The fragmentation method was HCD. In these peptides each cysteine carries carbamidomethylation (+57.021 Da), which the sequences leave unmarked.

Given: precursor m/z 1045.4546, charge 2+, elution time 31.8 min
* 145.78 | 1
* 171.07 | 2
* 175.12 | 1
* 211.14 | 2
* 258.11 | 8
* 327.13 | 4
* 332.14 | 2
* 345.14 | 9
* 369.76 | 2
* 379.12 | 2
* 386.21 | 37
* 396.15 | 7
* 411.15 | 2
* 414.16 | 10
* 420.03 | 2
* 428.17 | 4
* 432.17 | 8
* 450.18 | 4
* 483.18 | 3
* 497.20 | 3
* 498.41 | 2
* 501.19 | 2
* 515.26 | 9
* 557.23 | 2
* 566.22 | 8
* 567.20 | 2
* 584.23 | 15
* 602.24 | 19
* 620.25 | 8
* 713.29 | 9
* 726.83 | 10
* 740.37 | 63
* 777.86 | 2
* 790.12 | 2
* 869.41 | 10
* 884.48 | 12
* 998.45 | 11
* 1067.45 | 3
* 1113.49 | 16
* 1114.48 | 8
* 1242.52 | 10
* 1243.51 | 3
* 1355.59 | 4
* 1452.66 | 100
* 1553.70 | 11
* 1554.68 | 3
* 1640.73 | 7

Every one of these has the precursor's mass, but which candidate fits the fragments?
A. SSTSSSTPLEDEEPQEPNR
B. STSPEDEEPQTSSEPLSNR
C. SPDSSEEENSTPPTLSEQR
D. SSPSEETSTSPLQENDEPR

The answer is A, SSTSSSTPLEDEEPQEPNR. Count the b and y ions that match: 14 for A, 1 for B, 1 for C and 1 for D.

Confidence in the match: 0.90
Fragment ions: 175.12 -> y1; 211.14 -> int. PL; 258.11 -> b3-H2O; 345.14 -> b4-H2O; 386.21 -> y3; 432.17 -> b5-H2O; 450.18 -> b5; 515.26 -> y4; 620.25 -> b7-H2O; 713.29 -> int. PLEDEE; 726.83 -> y12++; 740.37 -> y6; 869.41 -> y7; 998.45 -> y8; 1113.49 -> y9; 1242.52 -> y10; 1355.59 -> y11; 1452.66 -> y12; 1553.70 -> y13; 1640.73 -> y14